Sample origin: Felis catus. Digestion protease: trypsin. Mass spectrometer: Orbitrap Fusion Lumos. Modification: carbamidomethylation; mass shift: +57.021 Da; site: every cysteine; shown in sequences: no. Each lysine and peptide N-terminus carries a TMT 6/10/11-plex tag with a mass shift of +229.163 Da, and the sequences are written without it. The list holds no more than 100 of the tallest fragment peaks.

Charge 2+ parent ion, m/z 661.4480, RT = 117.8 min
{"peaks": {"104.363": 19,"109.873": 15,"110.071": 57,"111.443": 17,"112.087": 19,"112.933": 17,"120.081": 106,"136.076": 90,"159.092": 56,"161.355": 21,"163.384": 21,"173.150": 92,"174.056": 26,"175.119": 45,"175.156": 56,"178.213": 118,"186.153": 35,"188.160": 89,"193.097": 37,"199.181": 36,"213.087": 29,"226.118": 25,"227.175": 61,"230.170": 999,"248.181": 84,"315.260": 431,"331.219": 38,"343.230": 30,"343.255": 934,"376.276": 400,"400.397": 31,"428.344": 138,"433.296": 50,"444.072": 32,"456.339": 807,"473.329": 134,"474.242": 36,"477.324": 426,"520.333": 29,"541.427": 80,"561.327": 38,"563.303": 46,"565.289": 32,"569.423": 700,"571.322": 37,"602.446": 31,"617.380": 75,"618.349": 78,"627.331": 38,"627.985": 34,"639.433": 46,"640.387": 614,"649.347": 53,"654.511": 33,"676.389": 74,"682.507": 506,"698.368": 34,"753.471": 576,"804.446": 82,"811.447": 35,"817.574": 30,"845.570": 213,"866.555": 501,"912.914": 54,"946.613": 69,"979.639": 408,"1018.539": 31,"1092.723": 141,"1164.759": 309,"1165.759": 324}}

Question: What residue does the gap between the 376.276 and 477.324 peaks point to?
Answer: The spacing comes out at 101.048. That corresponds to threonine (T), residue mass 101.048.

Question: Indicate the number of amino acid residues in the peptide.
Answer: Number of residues: 7.

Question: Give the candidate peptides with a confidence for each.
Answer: LIILYTK
Assignment confidence: 99%

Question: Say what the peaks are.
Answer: 136.08 = imm Y, 199.18 = internal-II-CO, 227.18 = internal-II, 230.17 = whole tag, 315.26 = a1+, 343.26 = b1+, 376.28 = y1+, 428.34 = a2+, 456.34 = b2+, 477.32 = y2+, 541.43 = a3+, 569.42 = b3+, 640.39 = y3+, 654.51 = a4+, 682.51 = b4+, 753.47 = y4+, 817.57 = a5+, 845.57 = b5+, 866.56 = y5+, 946.61 = b6+, 979.64 = y6+

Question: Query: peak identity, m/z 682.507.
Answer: The peak at m/z 682.507 is b4+: the first 4 residues (LIIL), charge 1+.

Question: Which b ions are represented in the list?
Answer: b1, b2, b3, b4, b5 and b6.

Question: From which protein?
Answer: Albumin domain-containing protein (LOC101095098, A0ABI7XF01), residues 434 to 440.

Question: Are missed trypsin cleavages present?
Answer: None present.